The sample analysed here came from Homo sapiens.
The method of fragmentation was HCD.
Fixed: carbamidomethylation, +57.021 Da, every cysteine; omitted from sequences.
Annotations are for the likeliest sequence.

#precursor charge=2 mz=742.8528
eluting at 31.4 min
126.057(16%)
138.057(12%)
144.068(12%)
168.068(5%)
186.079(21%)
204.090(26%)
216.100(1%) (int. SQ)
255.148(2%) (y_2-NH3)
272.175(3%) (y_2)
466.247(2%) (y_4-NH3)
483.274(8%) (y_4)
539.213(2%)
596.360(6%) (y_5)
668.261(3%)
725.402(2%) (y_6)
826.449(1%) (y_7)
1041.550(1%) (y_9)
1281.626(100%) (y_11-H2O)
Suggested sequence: QGQ[+0.9840]ESQTELPNPR
Confidence in the match: low
Not ruled out: Q[+0.9840]GQESQTELPNPR - very low; QGQESQTELPNPR with an M+1 precursor - very low
Protein match: Lithostathine-1-beta (REG1B, P48304) | Neutral mass: 1483.691 Da